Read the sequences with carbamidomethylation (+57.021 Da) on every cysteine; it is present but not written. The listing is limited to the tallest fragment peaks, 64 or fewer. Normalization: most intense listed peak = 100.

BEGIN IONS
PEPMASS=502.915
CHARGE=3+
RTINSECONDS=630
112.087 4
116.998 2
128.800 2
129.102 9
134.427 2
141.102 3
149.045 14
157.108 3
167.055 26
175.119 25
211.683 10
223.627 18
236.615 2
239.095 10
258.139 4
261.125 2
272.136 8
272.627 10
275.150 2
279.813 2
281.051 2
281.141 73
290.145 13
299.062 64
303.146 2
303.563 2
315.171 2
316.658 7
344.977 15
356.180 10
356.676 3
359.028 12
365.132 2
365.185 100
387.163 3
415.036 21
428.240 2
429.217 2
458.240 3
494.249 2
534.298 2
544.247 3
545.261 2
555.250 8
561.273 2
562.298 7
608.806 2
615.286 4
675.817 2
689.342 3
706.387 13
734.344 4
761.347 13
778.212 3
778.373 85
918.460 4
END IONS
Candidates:
  RYIETDPAN[+0.9840]RDR: almost certain, 99%
PTMs: deamidation on N9
Monoisotopic mass: 1505.7223 Da
Matched intensity: 62%
Bonds covered: 8 of 11
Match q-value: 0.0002
Residues whose order the peaks leave open: Y2-E4, T5-D6
Marked peaks: 112.087 = imm(R-NH3), 157.108 = y1-H2O, 175.119 = y1, 223.627 = y3 2+, 272.136 = y2-H2O, 272.627 = y4-NH3 2+, 281.141 = y4 2+, 290.145 = y2, 303.146 = b2-NH3, 316.658 = y5 2+, 356.180 = y6-H2O 2+, 356.676 = y6-NH3 2+, 365.185 = y6 2+, 387.163 = internal N[+0.9840]RD, 428.240 = y3-H2O, 429.217 = y3-NH3, 544.247 = y4-NH3, 555.250 = internal PAN[+0.9840]RD, 561.273 = y4, 562.298 = b4, 615.286 = y5-NH3, 675.817 = y11 2+, 761.347 = b6-NH3, 778.373 = b6

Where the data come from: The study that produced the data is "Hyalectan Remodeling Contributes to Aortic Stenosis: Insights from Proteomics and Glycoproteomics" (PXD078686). Derived from Homo sapiens. Digestion of the proteins employed trypsin. Instrument: Q Exactive HF (fragmentation by HCD).